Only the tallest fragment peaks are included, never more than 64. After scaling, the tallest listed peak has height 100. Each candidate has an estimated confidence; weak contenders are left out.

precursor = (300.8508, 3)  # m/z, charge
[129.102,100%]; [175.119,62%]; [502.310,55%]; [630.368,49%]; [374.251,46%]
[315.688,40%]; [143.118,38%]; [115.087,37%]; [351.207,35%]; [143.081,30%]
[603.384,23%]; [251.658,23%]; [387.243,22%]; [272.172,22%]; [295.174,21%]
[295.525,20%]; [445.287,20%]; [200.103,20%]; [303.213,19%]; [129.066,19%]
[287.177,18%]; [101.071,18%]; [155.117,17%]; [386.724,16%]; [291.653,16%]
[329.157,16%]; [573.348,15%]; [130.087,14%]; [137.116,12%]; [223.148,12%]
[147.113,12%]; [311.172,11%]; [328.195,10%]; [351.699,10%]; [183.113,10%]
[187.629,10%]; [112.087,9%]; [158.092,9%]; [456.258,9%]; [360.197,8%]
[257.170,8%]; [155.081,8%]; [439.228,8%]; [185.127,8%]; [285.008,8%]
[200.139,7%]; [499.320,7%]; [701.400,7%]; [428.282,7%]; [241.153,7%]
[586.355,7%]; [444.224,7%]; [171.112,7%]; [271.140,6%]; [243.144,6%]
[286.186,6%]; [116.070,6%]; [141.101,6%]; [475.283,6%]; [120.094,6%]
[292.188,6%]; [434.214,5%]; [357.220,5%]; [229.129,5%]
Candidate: KAAGAGAAKR - very strong
PTMs: none
Elemental formula: C37H69N15O11
Calculated monoisotopic mass: 899.5301 Da
Mass error: +0.5 ppm
Intensity explained: 60%
Protein: Histone H1.5 (H1-5, P16401)
Position in protein: 27-36
Fragment ions:
175.12: y1
303.21: y2
374.25: y3
187.63: y3++
445.29: y4
223.15: y4++
502.31: y5
251.66: y5++
573.35: y6
287.18: y6++
630.37: y7
315.69: y7++
701.40: y8
351.21: y8++
386.72: y9++
200.14: b2
328.20: b4
456.26: b6
158.09: y1-NH3
286.19: y2-NH3
243.14: y5-NH3++
183.11: b2-NH3
311.17: b4-NH3
439.23: b6-NH3
295.17: prec-NH3+++
101.07: internal AG-CO
115.09: internal AA-CO
129.07: internal AG
143.08: internal AA
200.10: internal AAG
271.14: internal AAGA
112.09: imm. R-NH3

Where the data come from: The material is from Homo sapiens. Proteins were cut into peptides with trypsin. Fragmentation = HCD.